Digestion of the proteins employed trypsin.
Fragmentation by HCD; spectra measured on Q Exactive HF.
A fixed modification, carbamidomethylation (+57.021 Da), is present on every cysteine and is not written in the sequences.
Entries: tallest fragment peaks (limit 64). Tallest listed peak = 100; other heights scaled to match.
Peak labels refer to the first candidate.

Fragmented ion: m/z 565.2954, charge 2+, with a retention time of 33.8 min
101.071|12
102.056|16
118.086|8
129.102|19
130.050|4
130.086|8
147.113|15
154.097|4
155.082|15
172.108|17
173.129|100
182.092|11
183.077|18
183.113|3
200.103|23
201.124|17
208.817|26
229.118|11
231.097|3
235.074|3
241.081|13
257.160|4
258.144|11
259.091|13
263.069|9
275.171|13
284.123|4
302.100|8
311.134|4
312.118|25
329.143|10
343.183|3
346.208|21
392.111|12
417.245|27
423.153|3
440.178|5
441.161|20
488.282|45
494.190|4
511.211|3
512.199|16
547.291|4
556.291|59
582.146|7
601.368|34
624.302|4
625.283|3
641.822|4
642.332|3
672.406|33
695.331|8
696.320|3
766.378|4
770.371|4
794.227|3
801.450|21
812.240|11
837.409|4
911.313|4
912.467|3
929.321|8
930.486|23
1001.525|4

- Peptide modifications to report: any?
  No reportable modification.

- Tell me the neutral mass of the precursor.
  Neutral mass: 1128.576 Da; formula: (m/z − 1.00728) × 2.

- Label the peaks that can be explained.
    556.291 parent-H2O^2
  488.282 y5
  601.368 y6
  672.406 y7
  417.245 y4
  312.118 b3-NH3
  200.103 b2
  930.486 y9
  346.208 y3
  801.450 y8
  441.161 b4-NH3
  129.102 y1-H2O
  183.077 b2-NH3
  172.108 a2
  102.056 immonium E
  512.199 b5-NH3
  147.113 y1
  259.091 internal-EE
  275.171 y2
  241.081 internal-EE-H2O
  101.071 a1
  182.092 b2-H2O
  258.144 y2-NH3
  329.143 b3
  130.086 y1-NH3
  695.331 b7-H2O
  440.178 b4-H2O
  837.409 b9-H2O
  1001.525 y10
  766.378 b8-H2O
  624.302 b6-H2O
  257.160 y2-H2O
  311.134 b3-H2O
  231.097 internal-EE-CO
  625.283 b6-NH3
  696.320 b7-NH3
  511.211 b5-H2O

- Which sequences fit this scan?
  QAEEALAAAQK, confident